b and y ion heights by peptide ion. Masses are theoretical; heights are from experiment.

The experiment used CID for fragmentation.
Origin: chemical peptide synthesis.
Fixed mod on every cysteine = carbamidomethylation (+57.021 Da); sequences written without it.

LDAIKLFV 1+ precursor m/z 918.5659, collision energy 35
[300.16,0.09] b3
[413.24,0.17] b4
[506.33,0.12] y4
[541.33,0.13] b5
[619.42,0.04] y5
[654.42,0.81] b6
[690.45,0.13] y6
[801.49,1.00] b7

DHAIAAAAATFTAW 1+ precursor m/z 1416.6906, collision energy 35
[437.21,0.07] b4
[508.25,0.10] b5
[579.29,0.24] b6
[650.33,0.48] b7
[721.36,0.72] b8
[767.37,0.03] y7
[792.40,1.00] b9
[838.41,0.07] y8
[893.45,0.52] b10
[909.45,0.07] y9
[1040.52,0.38] b11
[1141.56,0.45] b12
[1164.60,0.14] y12
[1212.60,0.86] b13
[1301.66,0.07] y13

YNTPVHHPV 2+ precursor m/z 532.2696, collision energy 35
[215.14,0.19] y2
[278.11,0.12] b2
[343.19,0.15] y6++
[352.20,0.07] y3
[379.16,0.32] b3
[393.72,0.29] y7++
[425.20,0.01] b7++
[450.74,0.02] y8++
[473.73,0.21] b8++
[476.21,0.03] b4
[489.26,0.10] y4
[575.28,0.03] b5
[588.33,0.04] y5
[685.38,1.00] y6
[712.34,0.07] b6
[786.43,0.10] y7
[849.40,0.27] b7

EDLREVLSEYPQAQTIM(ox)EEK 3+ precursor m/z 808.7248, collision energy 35
[276.16,0.01] y2
[405.20,0.03] y3
[536.27,0.04] b9++
[547.26,0.02] y9++
[552.23,0.14] y4
[595.79,1.00] y10++
[617.80,0.14] b10++
[665.32,0.08] y5
[666.33,0.07] b11++
[677.32,0.23] y11++
[730.36,0.05] b12++
[742.37,0.09] b6
[765.88,0.10] b13++
[766.37,0.28] y6
[785.36,0.13] y13++
[829.90,0.08] b14++
[841.90,0.04] y14++
[855.46,0.12] b7
[880.43,0.07] b15++
[894.42,0.14] y7
[936.97,0.07] b16++
[942.49,0.04] b8
[965.46,0.13] y8
[1010.49,0.09] b17++
[1071.53,0.21] b9
[1075.01,0.03] b18++
[1090.55,0.02] y18++
[1093.52,0.05] y9
[1139.53,0.15] b19++
[1190.57,0.33] y10
[1234.59,0.48] b10
[1353.64,0.03] y11

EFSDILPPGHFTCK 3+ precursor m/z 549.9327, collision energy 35
[346.66,0.01] y5++
[423.70,0.02] y7++
[472.23,1.00] y8++
[528.77,0.75] y9++
[585.31,0.08] y10++
[642.82,0.04] y11++
[686.34,0.10] y12++
[705.35,0.02] b6

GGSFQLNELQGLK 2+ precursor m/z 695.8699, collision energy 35
[260.20,0.08] y2
[317.22,0.28] y3
[349.15,0.06] b4
[445.28,0.19] y4
[477.21,0.10] b5
[521.80,0.05] y9++
[558.36,0.23] y5
[590.29,0.27] b6
[595.33,0.35] y10++
[638.85,0.07] y11++
[667.36,0.05] y12++
[687.40,1.00] y6
[704.34,0.03] b7
[801.45,0.98] y7
[833.38,0.08] b8
[914.53,0.75] y8
[946.46,0.10] b9
[1042.59,0.55] y9
[1074.52,0.17] b10
[1131.54,0.05] b11
[1189.66,0.02] y10
[1244.63,0.31] b12

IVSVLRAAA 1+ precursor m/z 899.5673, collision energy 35
[300.19,0.07] b3
[388.23,0.06] y4
[399.26,0.09] b4
[501.31,0.06] y5
[512.34,0.09] b5
[600.38,0.10] y6
[668.45,1.00] b6
[687.41,0.10] y7
[739.48,0.32] b7
[786.48,0.05] y8
[810.52,0.96] b8

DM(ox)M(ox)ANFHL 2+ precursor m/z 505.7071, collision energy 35
[263.07,0.39] b2
[269.16,0.22] y2
[410.11,0.29] b3
[416.23,0.34] y3
[440.16,0.51] b7++
[448.19,0.38] y7++
[481.14,0.23] b4
[530.27,0.51] y4
[595.19,0.11] b5
[601.31,0.65] y5
[742.25,0.14] b6
[748.34,1.00] y6
[879.31,0.03] b7

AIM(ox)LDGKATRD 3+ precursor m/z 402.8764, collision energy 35
[185.13,0.05] b2
[324.18,0.08] y6++
[332.16,0.02] b3
[381.69,0.07] y7++
[438.23,0.09] y8++
[511.75,1.00] y9++
[560.27,0.02] b5
[568.29,0.03] y10++